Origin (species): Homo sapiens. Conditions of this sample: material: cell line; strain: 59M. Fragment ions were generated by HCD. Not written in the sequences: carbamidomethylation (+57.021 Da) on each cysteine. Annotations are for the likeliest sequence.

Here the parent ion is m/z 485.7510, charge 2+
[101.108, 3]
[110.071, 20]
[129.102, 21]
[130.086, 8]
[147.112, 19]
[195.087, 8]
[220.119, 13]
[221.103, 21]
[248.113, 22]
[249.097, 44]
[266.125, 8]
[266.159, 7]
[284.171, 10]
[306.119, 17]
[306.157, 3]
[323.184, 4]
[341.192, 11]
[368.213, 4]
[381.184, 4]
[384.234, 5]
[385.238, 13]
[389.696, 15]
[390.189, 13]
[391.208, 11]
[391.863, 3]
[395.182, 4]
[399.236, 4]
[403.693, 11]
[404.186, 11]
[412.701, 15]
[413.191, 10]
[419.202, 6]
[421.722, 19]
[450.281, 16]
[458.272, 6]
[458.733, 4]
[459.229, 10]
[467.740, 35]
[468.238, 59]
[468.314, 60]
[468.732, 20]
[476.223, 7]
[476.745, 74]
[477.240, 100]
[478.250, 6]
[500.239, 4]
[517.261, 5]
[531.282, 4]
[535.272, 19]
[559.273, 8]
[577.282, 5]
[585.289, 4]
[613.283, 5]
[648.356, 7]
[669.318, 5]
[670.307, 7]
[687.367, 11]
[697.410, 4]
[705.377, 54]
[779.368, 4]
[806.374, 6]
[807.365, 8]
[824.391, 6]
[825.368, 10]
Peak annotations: y1 +K (147.112), y2 +H (284.171), y3 +G (341.192), y4 +H (478.250), y5 +G (535.272), y6 +L (648.356), y7 +G (705.377), y8(2+) +H (421.722), b2 +QH (266.125), b8 (824.391), b8(2+) (412.701), y1-H2O (129.102), y1-NH3 (130.086), y2-H2O (266.159), y3-H2O (323.184), b2-H2O (248.113), b2-NH3 (249.097), b3-NH3 (306.119), b4-NH3 (419.202), b5-NH3 (476.223), b6-NH3 (613.283), b7-H2O (669.318), b7-NH3 (670.307), b8-H2O (806.374), b8-NH3 (807.365), b8-H2O(2+) (403.693), b8-NH3(2+) (404.186), precursor-H2O(2+) (476.745), precursor-NH3(2+) (477.240), internal-HG (195.087), Imm-K (101.108), Imm-H (110.071)
Possible sequences:
* QHGLGHGHK [very high, 99%]
PTMs: none
Molecular formula: C41H63N17O11
Calculated monoisotopic mass: 969.4893 Da
Intensity explained: 59%
Bonds covered: 8 of 8
Species: Homo sapiens
Neutral mass: 969.487 Da
Residues the ladder does not order: none